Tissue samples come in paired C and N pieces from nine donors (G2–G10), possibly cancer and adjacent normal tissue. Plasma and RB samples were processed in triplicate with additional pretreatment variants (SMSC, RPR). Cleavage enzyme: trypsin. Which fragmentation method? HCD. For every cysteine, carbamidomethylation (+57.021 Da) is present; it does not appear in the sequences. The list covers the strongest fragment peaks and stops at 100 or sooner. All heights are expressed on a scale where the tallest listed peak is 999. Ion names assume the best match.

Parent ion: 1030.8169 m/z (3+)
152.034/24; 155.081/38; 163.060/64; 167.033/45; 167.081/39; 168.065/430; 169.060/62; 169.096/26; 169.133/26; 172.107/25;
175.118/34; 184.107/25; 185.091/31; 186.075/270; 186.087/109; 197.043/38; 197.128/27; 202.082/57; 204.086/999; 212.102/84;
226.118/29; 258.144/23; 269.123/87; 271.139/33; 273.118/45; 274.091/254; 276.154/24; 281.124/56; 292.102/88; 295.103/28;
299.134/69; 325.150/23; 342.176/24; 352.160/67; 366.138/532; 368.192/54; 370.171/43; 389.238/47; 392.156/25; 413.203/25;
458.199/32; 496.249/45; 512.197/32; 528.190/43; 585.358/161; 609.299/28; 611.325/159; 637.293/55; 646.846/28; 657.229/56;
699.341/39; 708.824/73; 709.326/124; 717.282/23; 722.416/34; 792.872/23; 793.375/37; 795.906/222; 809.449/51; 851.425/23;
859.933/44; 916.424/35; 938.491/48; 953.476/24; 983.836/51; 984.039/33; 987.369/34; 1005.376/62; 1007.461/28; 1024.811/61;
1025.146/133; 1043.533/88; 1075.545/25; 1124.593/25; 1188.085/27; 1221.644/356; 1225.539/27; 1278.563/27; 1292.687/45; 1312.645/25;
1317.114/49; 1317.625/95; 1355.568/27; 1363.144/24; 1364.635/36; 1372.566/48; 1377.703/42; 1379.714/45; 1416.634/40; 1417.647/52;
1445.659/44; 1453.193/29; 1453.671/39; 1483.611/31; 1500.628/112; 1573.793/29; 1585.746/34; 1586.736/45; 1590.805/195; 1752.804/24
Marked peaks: 276.15: y2; 389.24: y3; 585.36: y5; 722.42: y6; 809.45: y7; 938.49: y8; 1124.59: y10; 1221.64: y11; 611.33: y11²⁺; 1292.69: y12; 646.85: y12²⁺; 1379.71: y13; 1590.81: y15; 795.91: y15²⁺; 859.93: y16²⁺; 1043.53: y20²⁺; 1317.11: y26²⁺; 186.09: b2; 273.12: b3; 458.20: b6; 717.28: b9; 1005.38: b12; 1372.57: b16; 1500.63: b17; 258.14: y2-H2O; 1573.79: y15-NH3; 851.43: y16-NH3²⁺; 169.06: b2-NH3; 987.37: b12-H2O; 1483.61: b17-NH3; 1024.81: p-H2O³⁺; 1025.15: p-NH3³⁺; 202.08: int. SGG; 269.12: int. PGN; 271.14: int. GNV; 281.12: int. NSP-H2O; 299.13: int. NSP; 342.18: int. NVQ; 368.19: int. PGNV; 370.17: int. PNSA; 413.20: int. PSVE; 496.25: int. PGNVQ; 637.29: int. PSVESH; 1317.63: y26²⁺ iso1
Sequences that fit:
  GQSGGAGSDSNSPGNVQPNSAPSVESHPVLEK (0.99)
Modified residues: none
Formula: C126H200N40O51
Calculated monoisotopic mass: 3089.4286 Da
Precursor mass error: +0.1 ppm
Share of listed intensity explained: 41%
Cleavages seen: 17 of 31
Measured neutral mass: 3089.429 Da
Cleavage: one end was not made by the enzyme
Order not shown by the fragments: G1-Q2, G4-A6, G7-D9, S10-S12, P13-V16, P18-N19, S23-V24, P28-V29, E31-K32